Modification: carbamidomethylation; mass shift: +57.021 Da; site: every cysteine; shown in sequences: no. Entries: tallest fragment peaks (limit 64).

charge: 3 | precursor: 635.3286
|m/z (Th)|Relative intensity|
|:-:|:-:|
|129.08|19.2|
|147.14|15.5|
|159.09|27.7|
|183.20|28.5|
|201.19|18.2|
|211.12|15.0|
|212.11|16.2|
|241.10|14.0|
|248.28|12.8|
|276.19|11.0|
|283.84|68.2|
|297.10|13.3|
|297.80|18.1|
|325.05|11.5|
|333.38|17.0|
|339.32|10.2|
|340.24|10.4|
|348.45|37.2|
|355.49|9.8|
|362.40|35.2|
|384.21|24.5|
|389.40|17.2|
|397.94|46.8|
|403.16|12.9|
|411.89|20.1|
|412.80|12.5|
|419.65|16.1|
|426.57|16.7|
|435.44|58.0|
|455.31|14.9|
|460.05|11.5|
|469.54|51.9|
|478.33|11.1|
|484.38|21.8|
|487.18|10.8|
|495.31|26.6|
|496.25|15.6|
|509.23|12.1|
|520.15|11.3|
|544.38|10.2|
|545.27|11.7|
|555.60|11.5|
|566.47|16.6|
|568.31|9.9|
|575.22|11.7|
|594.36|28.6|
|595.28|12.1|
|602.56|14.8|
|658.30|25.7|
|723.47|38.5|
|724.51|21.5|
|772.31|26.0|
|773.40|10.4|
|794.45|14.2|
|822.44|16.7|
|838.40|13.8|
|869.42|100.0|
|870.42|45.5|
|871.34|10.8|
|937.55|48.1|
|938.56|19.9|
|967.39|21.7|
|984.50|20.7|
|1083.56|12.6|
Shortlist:
- RVKPIEVDPNLS[+79.9663]EAEK (0.99)
Mods: phosphorylation on S12
Formula: C79H135N22O30P
Monoisotopic mass: 1902.9452 Da
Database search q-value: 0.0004
From protein: General amino-acid permease GAP1 (GAP1, P19145)
Residues: 61-76
Species: Saccharomyces cerevisiae
Measured neutral mass: 1902.964 Da
Fragment matches: y1 +K 147.14 | y2 +E 276.19 | y8 967.39 | y8²⁺ 484.38 | b3 +RVK 384.21 | b5 +PI 594.36 | b5²⁺ 297.80 | b6 +E 723.47 | b6²⁺ 362.40 | b7 +V 822.44 | b7²⁺ 411.89 | b8 +D 937.55 | b8²⁺ 469.54 | y5-H3PO4 545.27 | y6-H3PO4 658.30 | y7-H3PO4 772.31 | y8-H3PO4 869.42 | y8-H3PO4²⁺ 435.44 | y9-H3PO4 984.50 | y10-H3PO4 1083.56 | a1 or y1-H2O 129.08 | b5 iso1 595.28 | b6 iso1 724.51 | y7-H3PO4 iso1 773.40 | b8 iso1 938.56

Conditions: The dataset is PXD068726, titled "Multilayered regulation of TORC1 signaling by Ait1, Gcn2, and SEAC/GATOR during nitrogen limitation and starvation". Taxonomy: Saccharomyces cerevisiae. The proteins had been digested by trypsin. The mass spectrometer was Orbitrap Fusion Lumos. The fragment scans are low resolution (about ±0.5 m/z).